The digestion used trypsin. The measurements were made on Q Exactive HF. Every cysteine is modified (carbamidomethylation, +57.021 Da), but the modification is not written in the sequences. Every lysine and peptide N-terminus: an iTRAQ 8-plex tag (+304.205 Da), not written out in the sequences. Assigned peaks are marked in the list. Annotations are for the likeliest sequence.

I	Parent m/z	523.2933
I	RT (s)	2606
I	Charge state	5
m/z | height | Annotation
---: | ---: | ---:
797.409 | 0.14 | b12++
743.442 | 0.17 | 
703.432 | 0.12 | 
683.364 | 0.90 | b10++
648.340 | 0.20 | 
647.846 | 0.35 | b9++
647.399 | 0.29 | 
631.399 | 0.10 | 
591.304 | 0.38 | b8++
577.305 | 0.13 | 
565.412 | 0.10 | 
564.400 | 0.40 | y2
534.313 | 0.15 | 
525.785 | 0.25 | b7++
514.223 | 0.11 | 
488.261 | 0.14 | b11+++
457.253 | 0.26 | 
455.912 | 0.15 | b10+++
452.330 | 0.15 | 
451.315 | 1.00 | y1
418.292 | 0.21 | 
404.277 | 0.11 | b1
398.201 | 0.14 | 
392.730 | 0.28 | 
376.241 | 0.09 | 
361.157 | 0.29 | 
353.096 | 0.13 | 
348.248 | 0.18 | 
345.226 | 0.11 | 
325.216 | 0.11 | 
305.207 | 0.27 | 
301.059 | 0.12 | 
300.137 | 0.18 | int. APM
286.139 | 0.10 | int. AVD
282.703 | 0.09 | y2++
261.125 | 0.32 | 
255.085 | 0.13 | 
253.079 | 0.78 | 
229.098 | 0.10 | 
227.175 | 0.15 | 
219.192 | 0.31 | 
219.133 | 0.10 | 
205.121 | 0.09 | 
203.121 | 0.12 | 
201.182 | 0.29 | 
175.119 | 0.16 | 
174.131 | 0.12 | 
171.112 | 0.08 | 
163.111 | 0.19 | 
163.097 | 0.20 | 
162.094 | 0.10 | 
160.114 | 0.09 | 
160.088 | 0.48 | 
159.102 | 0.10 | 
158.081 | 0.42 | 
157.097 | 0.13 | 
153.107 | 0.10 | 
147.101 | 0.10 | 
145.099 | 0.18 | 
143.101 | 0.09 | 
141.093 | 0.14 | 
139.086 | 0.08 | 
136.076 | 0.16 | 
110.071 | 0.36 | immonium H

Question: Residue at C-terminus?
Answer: The residue is lysine (K).

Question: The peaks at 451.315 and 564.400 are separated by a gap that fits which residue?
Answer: The interval measures 113.085 and matches leucine or isoleucine (L/I), residue mass 113.084.

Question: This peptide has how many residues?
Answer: It has 19 residues.

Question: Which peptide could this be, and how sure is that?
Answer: VVHEHSGMLAPMAVDAVLK, probability 99%

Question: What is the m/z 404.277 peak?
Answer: You are looking at b1 at m/z 404.277, which corresponds to the first residue (V), charge 1+.

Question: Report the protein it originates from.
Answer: T-complex protein 1 subunit delta (C7M84_016261, A0A423SNI6), residues 169 to 187.